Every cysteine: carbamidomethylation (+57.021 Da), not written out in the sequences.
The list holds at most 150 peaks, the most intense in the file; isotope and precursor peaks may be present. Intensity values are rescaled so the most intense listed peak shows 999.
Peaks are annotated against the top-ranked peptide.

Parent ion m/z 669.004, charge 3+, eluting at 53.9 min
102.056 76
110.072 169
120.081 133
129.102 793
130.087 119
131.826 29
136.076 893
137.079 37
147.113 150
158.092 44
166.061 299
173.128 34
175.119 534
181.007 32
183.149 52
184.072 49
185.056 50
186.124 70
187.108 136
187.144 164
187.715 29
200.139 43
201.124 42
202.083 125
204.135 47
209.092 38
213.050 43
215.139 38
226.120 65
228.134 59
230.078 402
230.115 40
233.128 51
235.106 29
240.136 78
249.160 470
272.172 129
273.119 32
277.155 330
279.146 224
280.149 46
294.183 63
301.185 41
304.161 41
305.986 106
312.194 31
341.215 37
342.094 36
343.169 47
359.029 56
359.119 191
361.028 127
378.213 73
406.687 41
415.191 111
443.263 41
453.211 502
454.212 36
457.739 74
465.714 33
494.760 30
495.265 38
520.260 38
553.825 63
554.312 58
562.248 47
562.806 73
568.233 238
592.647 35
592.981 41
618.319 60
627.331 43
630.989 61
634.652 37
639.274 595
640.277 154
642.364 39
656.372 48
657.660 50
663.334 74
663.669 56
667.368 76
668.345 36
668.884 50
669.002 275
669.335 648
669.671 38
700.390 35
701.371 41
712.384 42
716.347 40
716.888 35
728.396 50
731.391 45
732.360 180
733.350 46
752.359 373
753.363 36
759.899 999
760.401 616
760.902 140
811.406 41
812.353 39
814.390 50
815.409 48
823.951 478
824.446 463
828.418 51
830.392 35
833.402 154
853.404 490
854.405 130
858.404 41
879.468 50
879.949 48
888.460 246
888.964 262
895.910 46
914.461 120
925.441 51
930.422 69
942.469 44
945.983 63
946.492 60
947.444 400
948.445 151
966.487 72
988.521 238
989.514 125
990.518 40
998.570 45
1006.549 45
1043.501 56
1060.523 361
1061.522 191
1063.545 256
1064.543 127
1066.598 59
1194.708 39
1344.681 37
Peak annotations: imm(E) = 102.056, imm(Y) = 136.076, imm(Y) 13C = 137.079, y1-NH3 = 158.092, y1 = 175.119, int. KG = 186.124, int. LT-CO = 187.144, a2 = 202.083, b2-NH3 = 213.050, int. LT = 215.139, b2 = 230.078, b4-H2O 2+ = 235.106, y2-NH3 = 273.119, int. PLT-H2O = 294.183, int. PLT = 312.194, b3-NH3 = 342.094, b3 = 359.119, b7-NH3 2+ = 406.687, b7 2+ = 415.191, y3 = 453.211, y3 13C = 454.212, b9 2+ = 520.260, y4 = 568.233, y15 3+ = 592.647, y15 3+ 13C = 592.981, b11-H2O 2+ = 618.319, b11 2+ = 627.331, y16 3+ = 630.989, y5 = 639.274, y5 13C = 640.277, p-NH3 3+ = 663.334, p-NH3 3+ 13C = 663.669, p 3+ = 669.002, p 3+ 13C = 669.335, p 3+ 13C2 = 669.671, y12 2+ = 731.391, y6 = 752.359, y6 13C = 753.363, y13 2+ = 759.899, y13 2+ 13C = 760.401, y13 2+ 13C2 = 760.902, b7-NH3 = 812.353, y14 2+ = 823.951, y14 2+ 13C = 824.446, y7 = 853.404, y7 13C = 854.405, y15-H2O 2+ = 879.468, y15-NH3 2+ = 879.949, y15 2+ = 888.460, y15 2+ 13C = 888.964, b8-NH3 = 925.441, b8 = 942.469, y16 2+ = 945.983, y16 2+ 13C = 946.492, y8 = 966.487, y9 = 1063.545, y9 13C = 1064.543
Hits:
1. NDEKGERIPLTIADYDR, probability 0.99
Elemental formula: C85H137N25O31 | Explained intensity: 58% | From protein: Ferredoxin--NADP(+) reductase subunit alpha (CD630_15360, Q18C55) | Precursor neutral mass: 2003.990 Da

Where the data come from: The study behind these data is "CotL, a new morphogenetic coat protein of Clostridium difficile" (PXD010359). The sample was obtained from Clostridioides difficile 630. Conditions of this sample: strain: 630; material: spores; extract: total spore proteins, urea 8 M. Digestion enzyme: trypsin. Mass spectrometer Q Exactive HF, fragmentation HCD.